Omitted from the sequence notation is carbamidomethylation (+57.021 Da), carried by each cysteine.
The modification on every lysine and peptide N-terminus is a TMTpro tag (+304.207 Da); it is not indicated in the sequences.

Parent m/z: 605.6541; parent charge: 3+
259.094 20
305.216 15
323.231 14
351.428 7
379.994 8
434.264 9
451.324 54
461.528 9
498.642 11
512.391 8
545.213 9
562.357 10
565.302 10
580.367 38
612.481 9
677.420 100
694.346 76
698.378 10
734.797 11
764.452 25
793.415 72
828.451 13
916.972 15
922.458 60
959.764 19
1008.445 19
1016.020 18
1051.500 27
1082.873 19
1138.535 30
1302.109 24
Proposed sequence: EMEVEESPEK 90%
Calculated monoisotopic mass: 1813.9265 Da
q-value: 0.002
Protein match: Formin-binding protein 4 (FNBP4, Q8N3X1)
Location: 502-511
Ion assignments:
mz,ion
259.094,int. EE
305.216,intact tag
434.264,b1
451.324,y1
562.357,y2-H2O
565.302,b2
580.367,y2
677.420,y3
694.346,b3
764.452,y4
793.415,b4
922.458,b5
1051.500,b6
1138.535,b7

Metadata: Organism(s): Homo sapiens. The study asks how cancer-associated fibroblasts make EML4-ALK-driven non-small cell lung cancer cells resistant to ALK kinase inhibitors. Cell-type-specific labelling with amino acid precursors (CTAP) was combined with TMTpro 16-plex expression proteomics to compare cancer cells in monoculture and in coculture with fibroblasts, treated with vehicle (DMSO) or an ALK inhibitor, with 4 replicates each. All runs here are high-pH fractions of one multiplexed pool. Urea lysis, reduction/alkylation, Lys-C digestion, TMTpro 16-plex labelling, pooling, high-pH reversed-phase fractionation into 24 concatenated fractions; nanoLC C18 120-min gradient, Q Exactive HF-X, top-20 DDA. Recorded for this sample: run type: fraction series; extract: whole proteome (no phospho-enrichment); tmt channels: vehicle (DMSO) or ALK inhibitor (AL1), monoculture or coculture with fibroblasts, 4 replicates each; fraction: 02.